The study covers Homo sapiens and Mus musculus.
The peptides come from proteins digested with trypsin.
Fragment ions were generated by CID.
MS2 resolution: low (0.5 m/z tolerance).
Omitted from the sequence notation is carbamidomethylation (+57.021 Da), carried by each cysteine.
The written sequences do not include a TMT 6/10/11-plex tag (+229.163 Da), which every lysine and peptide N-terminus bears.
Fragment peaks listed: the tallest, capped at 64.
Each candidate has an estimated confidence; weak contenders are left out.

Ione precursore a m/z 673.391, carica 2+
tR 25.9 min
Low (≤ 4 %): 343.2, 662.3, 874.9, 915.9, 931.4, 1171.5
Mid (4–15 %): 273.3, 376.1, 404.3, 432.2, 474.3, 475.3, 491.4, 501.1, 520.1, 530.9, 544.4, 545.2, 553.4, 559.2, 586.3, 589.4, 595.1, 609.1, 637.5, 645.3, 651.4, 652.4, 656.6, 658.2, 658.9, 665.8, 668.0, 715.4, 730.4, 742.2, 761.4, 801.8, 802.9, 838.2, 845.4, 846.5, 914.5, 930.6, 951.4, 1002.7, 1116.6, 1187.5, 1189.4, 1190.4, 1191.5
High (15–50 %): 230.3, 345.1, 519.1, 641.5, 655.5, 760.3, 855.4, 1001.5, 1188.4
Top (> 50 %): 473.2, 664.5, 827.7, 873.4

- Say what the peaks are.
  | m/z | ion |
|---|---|
| 345.1 | b1 |
| 376.1 | y1 |
| 432.2 | b2 |
| 473.2 | y2 |
| 474.3 | y2 M+1 |
| 519.1 | b3 |
| 520.1 | b3 M+1 |
| 586.3 | y3 |
| 645.3 | a5 |
| 664.5 | parent-H2O 2+ |
| 730.4 | y5 |
| 742.2 | b6-H2O |
| 760.3 | b6 |
| 761.4 | b6 M+1 |
| 845.4 | a7 |
| 855.4 | b7-H2O |
| 873.4 | b7 |
| 914.5 | y7 |
| 1001.5 | y8 |
| 1002.7 | y8 M+1 |

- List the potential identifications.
  #1 DSSPGSLPK, confident, 99%

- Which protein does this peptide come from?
  Probable ATP-dependent RNA helicase DDX20 (Ddx20, Q9JJY4, Mus musculus), residues 567 to 575.

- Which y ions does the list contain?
  y1, y2, y3, y5, y7 and y8.